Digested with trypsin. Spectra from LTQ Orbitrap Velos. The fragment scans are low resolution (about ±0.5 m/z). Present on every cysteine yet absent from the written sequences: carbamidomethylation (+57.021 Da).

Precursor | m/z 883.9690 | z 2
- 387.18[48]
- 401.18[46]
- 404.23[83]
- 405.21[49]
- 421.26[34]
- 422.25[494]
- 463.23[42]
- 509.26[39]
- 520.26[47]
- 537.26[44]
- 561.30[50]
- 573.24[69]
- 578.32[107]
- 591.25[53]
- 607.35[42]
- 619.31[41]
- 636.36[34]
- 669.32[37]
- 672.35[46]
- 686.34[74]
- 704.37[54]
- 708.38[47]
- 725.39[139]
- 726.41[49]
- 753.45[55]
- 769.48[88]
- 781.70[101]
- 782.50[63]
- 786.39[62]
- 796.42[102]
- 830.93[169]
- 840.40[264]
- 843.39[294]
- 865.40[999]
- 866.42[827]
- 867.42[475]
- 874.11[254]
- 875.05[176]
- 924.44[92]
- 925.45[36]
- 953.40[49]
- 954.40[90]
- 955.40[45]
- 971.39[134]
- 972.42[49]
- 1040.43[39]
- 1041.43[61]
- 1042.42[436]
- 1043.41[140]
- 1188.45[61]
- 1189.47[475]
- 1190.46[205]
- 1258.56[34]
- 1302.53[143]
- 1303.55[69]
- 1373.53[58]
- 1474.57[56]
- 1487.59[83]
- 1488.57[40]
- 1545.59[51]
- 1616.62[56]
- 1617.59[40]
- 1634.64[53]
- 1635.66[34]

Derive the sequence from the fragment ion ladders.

Precursor m/z = 883.9690, charge = 2+, neutral mass = 1765.923 Da.

y-ion series, C-terminus onward, starting at 19.018 (water plus a proton):
y 509.26: +490.24 = residues left unassigned
y 672.35: +163.09 = Y
y 786.39: +114.04 = N
y 843.39: +57.00 = G
y 971.39: +128.00 = K/Q
y 1042.42: +71.03 = A
y 1189.47: +147.05 = F
y 1302.53: +113.06 = L/I
y 1373.53: +71.00 = A
y 1487.59: +114.06 = N
y 1634.64: +147.05 = F
What remains between the final y ion and the whole peptide (MH+)? 132.29 = residues left unassigned

b ladder from the N-terminus, baseline proton = 1.007:
b 578.32: +577.31 = residues left unassigned
b 725.39: +147.07 = F
b 796.42: +71.03 = A
b 924.44: +128.02 = K/Q
b 1258.56: +334.12 = residues left unassigned
b 1474.57: +216.01 = a gap consistent with D + T, or E + S
b 1545.59: +71.02 = A
MH+ minus water minus the last b ion: 203.33 = residues left unassigned

Putting the steps together: <132.29>FNALFA(K/Q)GNY<216.01>A<203.33>. This is not a full sequence. L = Leu or Ile.

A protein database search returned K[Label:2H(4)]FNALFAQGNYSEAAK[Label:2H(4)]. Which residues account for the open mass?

The gap of 132.29 is K[Label:2H(4)], calculated 132.120.
The gap of 216.01 is SE, calculated 216.075.
The gap of 203.33 is AK[Label:2H(4)], calculated 203.157.
The whole peptide comes to 1765.924 Da, against 1765.923 measured.

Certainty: 99%
Interpreted peaks:
509.26,y5
672.35,y6
786.39,y7
843.39,y8
971.39,y9
1042.42,y10
1189.47,y11
1302.53,y12
1373.53,y13
1487.59,y14
1634.64,y15
578.32,b5
725.39,b6
796.42,b7
924.44,b8
1258.56,b11
1474.57,b13
1545.59,b14
404.23,y4-H2O
953.40,y9-H2O
954.40,y9-NH3
561.30,b5-NH3
708.38,b6-NH3
422.25,y4 or y8²⁺
726.41,b6+i
925.45,b8+i
955.40,y9-NH3+i
972.42,y9+i
1043.41,y10+i
1190.46,y11+i
1303.55,y12+i
1488.57,y14+i
1635.66,y15+i